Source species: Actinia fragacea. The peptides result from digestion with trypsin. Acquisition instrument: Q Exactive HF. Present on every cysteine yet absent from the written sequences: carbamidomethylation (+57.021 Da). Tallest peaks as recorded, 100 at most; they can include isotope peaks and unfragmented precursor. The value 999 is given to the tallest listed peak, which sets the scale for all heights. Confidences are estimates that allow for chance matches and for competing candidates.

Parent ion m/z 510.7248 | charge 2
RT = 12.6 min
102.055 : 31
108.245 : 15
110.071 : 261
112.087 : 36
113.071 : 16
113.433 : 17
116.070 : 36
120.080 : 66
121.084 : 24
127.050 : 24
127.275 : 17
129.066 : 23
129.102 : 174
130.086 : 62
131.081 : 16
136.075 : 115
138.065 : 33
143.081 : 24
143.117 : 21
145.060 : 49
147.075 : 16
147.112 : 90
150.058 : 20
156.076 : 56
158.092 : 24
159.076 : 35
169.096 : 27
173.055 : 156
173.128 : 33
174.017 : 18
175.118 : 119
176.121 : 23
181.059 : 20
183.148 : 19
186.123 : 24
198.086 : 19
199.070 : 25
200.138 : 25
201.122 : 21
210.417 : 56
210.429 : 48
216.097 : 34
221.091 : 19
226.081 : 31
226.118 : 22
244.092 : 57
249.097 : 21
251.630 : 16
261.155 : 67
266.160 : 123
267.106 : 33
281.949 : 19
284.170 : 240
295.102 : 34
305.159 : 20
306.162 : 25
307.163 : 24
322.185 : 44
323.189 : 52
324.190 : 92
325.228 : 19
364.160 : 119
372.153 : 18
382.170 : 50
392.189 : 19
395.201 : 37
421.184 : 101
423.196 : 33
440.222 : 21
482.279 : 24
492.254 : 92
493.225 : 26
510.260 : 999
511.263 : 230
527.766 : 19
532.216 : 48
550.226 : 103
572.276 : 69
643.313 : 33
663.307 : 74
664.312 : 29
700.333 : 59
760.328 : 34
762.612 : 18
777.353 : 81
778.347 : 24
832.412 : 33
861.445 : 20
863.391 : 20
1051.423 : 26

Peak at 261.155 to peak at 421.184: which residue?
The match is cysteine (C) with carbamidomethylation: gap 160.029, residue mass 160.031.

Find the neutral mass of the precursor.
Evaluating 2 × (m/z − 1.00728) gives 1019.435 Da.

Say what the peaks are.
y1-H2O at 129.102 | b2 at 173.055 | y5 at 550.226 | y4 at 421.184 | y1 at 147.112 | y7 at 777.353 | y6 at 663.307 | y3 at 261.155 | y1-NH3 at 130.086 | b3 at 244.092 | a2 at 145.060 | y5-H2O at 532.216 | y7-NH3 at 760.328 | a3 at 216.097 | y5-NH3^2 at 267.106 | b3-H2O at 226.081 | immonium E at 102.055 | y6 iso1 at 664.312 | y2-H2O at 186.123

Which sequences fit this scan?
DGANLECGGK - near certain

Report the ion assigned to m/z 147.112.
The ion y1 gives the peak at m/z 147.112; it corresponds to the last residue (K), charge 1+.